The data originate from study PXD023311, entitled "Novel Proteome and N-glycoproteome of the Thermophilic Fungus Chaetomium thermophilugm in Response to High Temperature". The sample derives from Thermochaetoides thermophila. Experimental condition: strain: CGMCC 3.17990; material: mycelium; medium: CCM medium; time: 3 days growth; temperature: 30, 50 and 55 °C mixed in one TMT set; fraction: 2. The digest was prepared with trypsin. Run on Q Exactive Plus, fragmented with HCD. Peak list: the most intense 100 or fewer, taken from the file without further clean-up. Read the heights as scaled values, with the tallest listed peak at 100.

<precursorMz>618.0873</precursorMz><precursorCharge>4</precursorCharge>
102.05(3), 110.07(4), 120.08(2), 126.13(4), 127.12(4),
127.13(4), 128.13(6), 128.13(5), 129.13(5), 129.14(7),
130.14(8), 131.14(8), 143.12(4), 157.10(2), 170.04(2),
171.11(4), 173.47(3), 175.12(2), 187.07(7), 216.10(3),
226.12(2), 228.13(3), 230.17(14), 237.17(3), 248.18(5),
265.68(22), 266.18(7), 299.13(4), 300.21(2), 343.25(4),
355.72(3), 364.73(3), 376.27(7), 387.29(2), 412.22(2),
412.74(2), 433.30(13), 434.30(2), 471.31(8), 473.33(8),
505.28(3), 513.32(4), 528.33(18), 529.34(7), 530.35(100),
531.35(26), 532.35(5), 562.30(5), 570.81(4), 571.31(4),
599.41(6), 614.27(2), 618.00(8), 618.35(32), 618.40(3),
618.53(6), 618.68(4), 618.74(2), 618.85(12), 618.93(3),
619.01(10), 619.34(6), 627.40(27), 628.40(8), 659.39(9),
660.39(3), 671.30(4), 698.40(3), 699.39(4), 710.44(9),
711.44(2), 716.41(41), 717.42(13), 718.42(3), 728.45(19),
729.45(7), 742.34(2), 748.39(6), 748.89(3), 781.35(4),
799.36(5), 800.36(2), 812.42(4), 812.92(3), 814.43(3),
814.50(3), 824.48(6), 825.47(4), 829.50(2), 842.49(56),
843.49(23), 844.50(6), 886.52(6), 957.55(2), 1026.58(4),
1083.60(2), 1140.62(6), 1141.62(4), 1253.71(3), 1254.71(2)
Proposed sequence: no peptide assigned
Observed mass: 2468.320 Da